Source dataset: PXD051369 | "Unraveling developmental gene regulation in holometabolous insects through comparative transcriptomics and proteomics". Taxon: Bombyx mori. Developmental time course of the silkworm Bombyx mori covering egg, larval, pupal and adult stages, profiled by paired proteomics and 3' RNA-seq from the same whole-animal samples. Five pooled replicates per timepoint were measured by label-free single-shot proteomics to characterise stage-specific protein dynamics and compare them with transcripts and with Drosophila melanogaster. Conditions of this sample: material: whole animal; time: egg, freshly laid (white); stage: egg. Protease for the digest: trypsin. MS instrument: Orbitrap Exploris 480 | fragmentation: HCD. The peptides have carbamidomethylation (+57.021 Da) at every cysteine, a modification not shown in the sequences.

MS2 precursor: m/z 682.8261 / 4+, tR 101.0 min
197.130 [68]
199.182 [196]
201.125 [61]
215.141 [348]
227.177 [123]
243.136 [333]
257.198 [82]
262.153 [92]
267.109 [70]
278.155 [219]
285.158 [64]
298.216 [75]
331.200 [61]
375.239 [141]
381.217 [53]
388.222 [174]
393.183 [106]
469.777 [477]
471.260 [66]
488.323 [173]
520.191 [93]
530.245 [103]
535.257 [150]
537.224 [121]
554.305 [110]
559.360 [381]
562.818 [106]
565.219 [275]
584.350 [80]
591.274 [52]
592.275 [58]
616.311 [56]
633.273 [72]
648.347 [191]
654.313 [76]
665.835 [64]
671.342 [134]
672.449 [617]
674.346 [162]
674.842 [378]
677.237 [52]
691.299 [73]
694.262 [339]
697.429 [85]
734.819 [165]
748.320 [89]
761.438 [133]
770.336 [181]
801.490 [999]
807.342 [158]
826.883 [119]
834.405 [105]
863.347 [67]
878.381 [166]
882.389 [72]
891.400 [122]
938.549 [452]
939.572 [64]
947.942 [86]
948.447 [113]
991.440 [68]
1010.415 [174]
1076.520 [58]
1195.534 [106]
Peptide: IESLNNYLELASGEGKFDSMHDMK
Match probability: 99%
Alternatives: nothing close
Modifications: none
Monoisotopic mass: 2727.2520 Da
Precursor mass error: +8.5 ppm
Share of listed intensity explained: 28%
Taxon: Bombyx mori
Order not shown by the fragments: I1-E2, S3-N6, G13-E14, G15-K16, S19-M20, M23-K24
Fragment annotation:
- a2, 215.141
- b2, 243.136
- y2, 278.155
- y3, 393.183
- y4, 530.245
- b6-NH3, 654.313
- b6, 671.342
- y12 2+, 691.299
- y13 2+, 734.819
- y6, 748.320
- y14 2+, 770.336
- y15 2+, 826.883
- b7, 834.405
- y7, 863.347
- y16-H2O 2+, 882.389
- y16 2+, 891.400
- y17 2+, 947.942
- y17 2+ isotope, 948.447
- y8, 1010.415
- b9, 1076.520
- y10, 1195.534